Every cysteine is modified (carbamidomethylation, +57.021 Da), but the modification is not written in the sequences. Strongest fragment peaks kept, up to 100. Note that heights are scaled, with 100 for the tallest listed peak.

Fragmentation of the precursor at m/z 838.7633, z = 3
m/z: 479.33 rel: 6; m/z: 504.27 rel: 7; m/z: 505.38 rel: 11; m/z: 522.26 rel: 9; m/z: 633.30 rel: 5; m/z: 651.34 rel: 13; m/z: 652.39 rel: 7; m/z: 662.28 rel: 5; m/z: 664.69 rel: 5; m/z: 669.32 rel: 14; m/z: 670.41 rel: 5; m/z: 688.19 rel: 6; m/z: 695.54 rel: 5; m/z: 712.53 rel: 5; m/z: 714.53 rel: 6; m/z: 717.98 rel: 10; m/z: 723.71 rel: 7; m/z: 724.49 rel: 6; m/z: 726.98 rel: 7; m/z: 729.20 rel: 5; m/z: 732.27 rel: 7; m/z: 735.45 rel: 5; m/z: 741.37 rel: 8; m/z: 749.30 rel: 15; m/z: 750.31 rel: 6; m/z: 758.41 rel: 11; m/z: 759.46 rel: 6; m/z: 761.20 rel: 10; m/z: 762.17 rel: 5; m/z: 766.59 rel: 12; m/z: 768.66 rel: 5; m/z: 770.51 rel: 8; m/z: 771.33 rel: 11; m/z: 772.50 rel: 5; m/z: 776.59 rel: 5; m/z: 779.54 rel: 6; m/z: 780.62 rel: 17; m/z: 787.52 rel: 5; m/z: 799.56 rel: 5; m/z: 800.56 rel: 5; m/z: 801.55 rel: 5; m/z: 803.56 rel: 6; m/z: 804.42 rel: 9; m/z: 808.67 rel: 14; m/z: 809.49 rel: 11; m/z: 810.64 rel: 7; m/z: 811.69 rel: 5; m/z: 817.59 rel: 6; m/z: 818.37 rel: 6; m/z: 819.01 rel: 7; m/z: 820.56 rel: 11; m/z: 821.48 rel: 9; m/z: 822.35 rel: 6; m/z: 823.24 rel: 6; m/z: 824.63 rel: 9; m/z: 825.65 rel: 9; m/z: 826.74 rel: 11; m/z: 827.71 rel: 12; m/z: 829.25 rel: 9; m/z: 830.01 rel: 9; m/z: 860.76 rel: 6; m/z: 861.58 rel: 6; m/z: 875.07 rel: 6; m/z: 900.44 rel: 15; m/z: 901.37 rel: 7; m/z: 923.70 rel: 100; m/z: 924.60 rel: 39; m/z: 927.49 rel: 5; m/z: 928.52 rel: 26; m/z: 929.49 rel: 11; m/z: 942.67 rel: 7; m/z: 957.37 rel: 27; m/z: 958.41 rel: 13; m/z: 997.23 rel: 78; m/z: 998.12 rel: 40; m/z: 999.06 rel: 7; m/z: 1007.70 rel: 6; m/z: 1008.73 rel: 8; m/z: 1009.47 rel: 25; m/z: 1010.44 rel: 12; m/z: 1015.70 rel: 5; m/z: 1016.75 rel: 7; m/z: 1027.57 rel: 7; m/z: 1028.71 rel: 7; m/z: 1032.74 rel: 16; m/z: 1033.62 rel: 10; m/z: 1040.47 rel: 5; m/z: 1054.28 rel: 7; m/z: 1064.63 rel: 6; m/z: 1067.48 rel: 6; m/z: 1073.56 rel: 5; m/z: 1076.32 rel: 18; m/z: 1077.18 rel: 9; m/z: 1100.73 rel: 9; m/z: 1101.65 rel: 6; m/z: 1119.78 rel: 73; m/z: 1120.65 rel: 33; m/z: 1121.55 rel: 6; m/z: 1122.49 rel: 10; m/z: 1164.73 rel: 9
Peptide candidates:
1) LYSSAFPLVDVTVIPDDEIAGHR (confident)
Mass error: -4.8 ppm
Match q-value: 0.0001
Measured neutral mass: 2513.268 Da
Fragment annotation:
- 505.38: y9++
- 522.26: b5+
- 651.34: b6-H2O+
- 652.39: b6-H2O+ iso1
- 669.32: b6+
- 670.41: b6+ iso1
- 717.98: y20+++
- 923.70: y17++
- 997.23: y18++
- 1009.47: y9+
- 1010.44: y9+ iso1
- 1032.74: y19++
- 1076.32: y20++
- 1119.78: y21++
- 1122.49: y10+

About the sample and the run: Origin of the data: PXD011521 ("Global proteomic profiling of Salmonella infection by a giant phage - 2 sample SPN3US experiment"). Protein cleavage by trypsin. Spectra were acquired on LTQ Orbitrap Velos. Fragment masses are of low resolution, good to about 0.5 m/z.